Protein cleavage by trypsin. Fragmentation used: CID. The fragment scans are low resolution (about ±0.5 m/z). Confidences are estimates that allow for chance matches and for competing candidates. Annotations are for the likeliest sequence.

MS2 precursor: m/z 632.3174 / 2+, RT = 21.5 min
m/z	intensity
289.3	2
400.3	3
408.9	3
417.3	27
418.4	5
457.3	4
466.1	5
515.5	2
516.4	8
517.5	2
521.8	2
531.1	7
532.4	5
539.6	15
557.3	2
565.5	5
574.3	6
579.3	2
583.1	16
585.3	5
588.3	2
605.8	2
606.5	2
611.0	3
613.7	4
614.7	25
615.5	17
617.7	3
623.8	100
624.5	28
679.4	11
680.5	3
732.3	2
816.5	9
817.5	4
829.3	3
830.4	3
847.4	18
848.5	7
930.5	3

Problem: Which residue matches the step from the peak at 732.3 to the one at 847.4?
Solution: The two peaks differ by 115.1; this matches aspartate (D), residue mass 115.0.

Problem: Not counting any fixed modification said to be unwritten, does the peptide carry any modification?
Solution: No modification to report.

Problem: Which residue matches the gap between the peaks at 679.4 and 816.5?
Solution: Observed 137.1, residue mass 137.1, matched to histidine (H).

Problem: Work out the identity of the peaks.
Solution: 289.3 = y2+ +NR | 417.3 = y3+ +K | 532.4 = y4+ +D | 679.4 = y5+ +F | 816.5 = y6+ +H | 408.9 = y6++ | 930.5 = y7+ +N | 539.6 = y8++ +F | 583.1 = y9++ +S | 585.3 = b5+ | 732.3 = b6+ +F | 847.4 = b7+ +D | 400.3 = y3-NH3+ | 829.3 = b7-H2O+ | 830.4 = b7-NH3+ | 623.8 = precursor-H2O++ | 418.4 = y3+ isotope | 680.5 = y5+ isotope | 817.5 = y6+ isotope | 848.5 = b7+ isotope

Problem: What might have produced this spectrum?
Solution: VSFNHFDKNR
Match confidence: very high, 99%

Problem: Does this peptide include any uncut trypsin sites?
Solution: 1, located after K8.

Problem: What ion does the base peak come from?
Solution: That's precursor-H2O++ at m/z 623.8, in other words the whole peptide after loss of water.

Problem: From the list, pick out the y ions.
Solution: y2, y3, y4, y5, y6, y7, y8 and y9.